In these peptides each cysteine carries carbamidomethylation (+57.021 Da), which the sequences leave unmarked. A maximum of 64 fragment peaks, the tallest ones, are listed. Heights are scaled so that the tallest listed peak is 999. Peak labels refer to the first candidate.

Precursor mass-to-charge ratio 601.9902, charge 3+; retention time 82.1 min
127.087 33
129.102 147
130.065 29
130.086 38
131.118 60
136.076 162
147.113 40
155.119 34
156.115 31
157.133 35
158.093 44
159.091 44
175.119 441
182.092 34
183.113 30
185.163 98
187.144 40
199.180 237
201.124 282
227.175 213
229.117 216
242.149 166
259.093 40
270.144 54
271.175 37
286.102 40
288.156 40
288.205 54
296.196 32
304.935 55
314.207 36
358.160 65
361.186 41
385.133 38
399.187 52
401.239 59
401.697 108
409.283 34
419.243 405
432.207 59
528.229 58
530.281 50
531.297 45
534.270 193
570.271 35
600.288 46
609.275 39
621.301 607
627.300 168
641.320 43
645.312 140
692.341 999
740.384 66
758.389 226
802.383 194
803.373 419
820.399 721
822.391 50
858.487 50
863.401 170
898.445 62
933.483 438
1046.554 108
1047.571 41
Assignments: 158.093 (y1-NH3), 175.119 (y1), 199.180 (internal IL-CO), 201.124 (a2), 227.175 (internal IL), 229.117 (b2), 242.149 (internal LQ), 259.093 (internal EE), 270.144 (internal SSI-H2O), 271.175 (y2-NH3), 288.156 (internal SSI), 288.205 (y2), 296.196 (internal SIL-H2O), 314.207 (internal SIL), 358.160 (b3), 401.239 (internal SSIL), 401.697 (y7-H2O^2+), 419.243 (y3), 534.270 (y4), 621.301 (y5), 627.300 (b6-H2O), 645.312 (b6), 692.341 (y6), 740.384 (b7-H2O), 758.389 (b7), 802.383 (y7-H2O), 803.373 (y7-NH3), 820.399 (y7), 933.483 (y8), 1046.554 (y9)
Candidate: VEESSILLLQASDMLR
How sure: very high, 99%
Lower-ranked matches: none
Formula: C77H134N20O27S
Mass error: +2.2 ppm
Share of listed intensity explained: 79%
Cleavages seen: 12 of 15
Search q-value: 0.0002
Source protein: Vinculin (DPMN_012852, A0A9D4N7T8)
Location: 61-76
Taxon: Dreissena polymorpha
Neutral mass: 1802.949 Da

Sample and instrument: The origin of the sample is Dreissena polymorpha. For digestion, trypsin was used. Data acquired on Q Exactive.